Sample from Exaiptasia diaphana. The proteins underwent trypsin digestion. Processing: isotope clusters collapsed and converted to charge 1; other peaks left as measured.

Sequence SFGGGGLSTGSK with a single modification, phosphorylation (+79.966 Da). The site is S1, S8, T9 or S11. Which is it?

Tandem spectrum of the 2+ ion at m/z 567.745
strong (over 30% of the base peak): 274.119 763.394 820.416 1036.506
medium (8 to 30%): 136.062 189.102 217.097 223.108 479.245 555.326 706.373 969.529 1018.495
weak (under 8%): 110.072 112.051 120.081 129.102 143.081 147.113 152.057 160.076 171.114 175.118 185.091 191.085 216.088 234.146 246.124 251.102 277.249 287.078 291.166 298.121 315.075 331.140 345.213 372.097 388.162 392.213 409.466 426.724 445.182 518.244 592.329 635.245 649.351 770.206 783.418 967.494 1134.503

S1, not S8, is consistent with y8 at 706.373, y9 at 763.394 and y10 at 820.416. Checked against y8 at 706.373, y9 at 763.394 and y10 at 820.416: S1 fits, no fit for T9. A modification at S1 accounts for y8 at 706.373, y9 at 763.394 and y10 at 820.416, whereas one at S11 does not. site: S1 | peptide: S(+79.97)FGGGGLSTGSK.

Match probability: 0.99
Ions assigned:
y1: 147.113
y2: 234.146
y3: 291.166
y4: 392.213
y5: 479.245
y6: 592.329
y7: 649.351
y8: 706.373
y9: 763.394
y10: 820.416
y11: 967.494
b2: 315.075
b3: 372.097
y1-H2O: 129.102
b2-H3PO4: 217.097
b3-H3PO4: 274.119
b4-H3PO4: 331.140
b5-H3PO4: 388.162
b6-H3PO4: 445.182
a2: 287.078
internal GL: 171.114
Imm-F: 120.081